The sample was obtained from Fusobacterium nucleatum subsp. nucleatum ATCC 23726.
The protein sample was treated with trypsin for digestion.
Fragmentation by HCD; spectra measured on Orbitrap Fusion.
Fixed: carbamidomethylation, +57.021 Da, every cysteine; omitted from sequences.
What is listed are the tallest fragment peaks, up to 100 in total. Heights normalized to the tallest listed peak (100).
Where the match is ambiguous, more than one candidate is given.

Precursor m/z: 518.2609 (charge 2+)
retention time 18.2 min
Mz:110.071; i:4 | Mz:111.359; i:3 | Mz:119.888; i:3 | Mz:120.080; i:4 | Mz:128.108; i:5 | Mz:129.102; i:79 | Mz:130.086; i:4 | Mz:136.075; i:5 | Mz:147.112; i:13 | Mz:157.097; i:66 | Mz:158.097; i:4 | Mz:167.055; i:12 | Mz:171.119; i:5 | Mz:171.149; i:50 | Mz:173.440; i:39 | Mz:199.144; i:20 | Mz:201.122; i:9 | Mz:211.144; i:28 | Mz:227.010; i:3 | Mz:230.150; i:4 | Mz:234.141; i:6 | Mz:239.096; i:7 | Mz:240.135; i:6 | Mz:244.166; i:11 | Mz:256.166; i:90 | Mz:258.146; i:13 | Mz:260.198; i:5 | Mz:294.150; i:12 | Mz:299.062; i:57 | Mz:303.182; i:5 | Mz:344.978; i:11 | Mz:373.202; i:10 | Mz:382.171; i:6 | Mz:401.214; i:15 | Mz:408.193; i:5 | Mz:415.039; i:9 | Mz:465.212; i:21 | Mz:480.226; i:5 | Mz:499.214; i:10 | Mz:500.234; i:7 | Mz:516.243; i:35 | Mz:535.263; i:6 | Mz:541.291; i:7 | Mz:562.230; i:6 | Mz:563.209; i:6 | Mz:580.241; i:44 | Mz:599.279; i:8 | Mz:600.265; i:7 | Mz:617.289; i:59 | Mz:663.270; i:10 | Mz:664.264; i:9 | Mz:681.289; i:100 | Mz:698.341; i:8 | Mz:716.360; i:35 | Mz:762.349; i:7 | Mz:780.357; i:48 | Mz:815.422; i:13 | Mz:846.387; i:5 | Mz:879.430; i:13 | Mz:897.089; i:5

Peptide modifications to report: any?
Yes, it carries deamidation on N6 and oxidation on M9.

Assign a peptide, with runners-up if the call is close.
- GVVVTN(deam)GNM(ox)K (prob. 0.99)

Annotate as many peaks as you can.
y1 (147.112), y2 (294.150), y3 (408.193), y4 (465.212), y5 (580.241), y6 (681.289), y7 (780.357), y8 (879.430), b2 (157.097), b3 (256.166), y1-NH3 (130.086), y2-CH4SO (230.150), y4-CH4SO (401.214), y5-CH4SO (516.243), y5-NH3 (563.209), y6-CH4SO (617.289), y6-H2O (663.270), y6-NH3 (664.264), y7-CH4SO (716.360), y7-H2O (762.349), y7-NH3²⁺ (382.171), y8-CH4SO (815.422), a2 (129.102), int. VV-CO (171.149), int. VV (199.144), int. VT (201.122)

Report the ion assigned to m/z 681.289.
Identity of m/z 681.289: y6 - the last 6 residues (TNGNMK), charge 1+.

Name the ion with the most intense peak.
Peak m/z 681.289 -> y6: the last 6 residues (TNGNMK), charge 1+.